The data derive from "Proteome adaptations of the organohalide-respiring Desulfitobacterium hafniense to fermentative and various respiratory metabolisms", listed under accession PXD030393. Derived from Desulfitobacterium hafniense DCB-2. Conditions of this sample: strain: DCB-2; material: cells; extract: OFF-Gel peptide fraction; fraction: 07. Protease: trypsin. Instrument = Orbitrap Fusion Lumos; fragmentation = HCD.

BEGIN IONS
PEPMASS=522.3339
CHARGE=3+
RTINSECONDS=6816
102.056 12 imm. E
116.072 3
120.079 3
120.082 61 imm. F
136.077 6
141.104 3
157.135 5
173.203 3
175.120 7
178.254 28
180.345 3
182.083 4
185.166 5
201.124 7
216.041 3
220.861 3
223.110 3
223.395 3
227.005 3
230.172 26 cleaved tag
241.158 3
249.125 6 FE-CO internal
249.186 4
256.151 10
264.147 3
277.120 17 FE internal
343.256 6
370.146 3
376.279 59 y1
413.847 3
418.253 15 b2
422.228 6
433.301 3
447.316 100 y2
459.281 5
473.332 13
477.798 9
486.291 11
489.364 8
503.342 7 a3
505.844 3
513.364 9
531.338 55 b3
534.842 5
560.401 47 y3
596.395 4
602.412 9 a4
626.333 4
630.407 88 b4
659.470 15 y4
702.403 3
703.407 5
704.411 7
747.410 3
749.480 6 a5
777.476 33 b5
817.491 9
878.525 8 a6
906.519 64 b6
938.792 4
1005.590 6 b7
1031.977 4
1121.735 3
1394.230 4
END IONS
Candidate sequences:
- [TMT6plex]-STLVFEVLAK[TMT6plex] (confident, 99%)
Modified residues: a TMT 6/10/11-plex tag on the N-terminus and a TMT 6/10/11-plex tag on K10 | Elemental formula: C68[13C]8H127N13[15N]2O19 | Calculated mass: 1563.9642 Da | Explained intensity: 72% | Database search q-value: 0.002 | From protein: UvrABC system protein A (Dhaf_2265, B8FST5) | Position in protein: 536-545 | Neutral mass: 1563.980 Da | Order taken from the database: S1-T2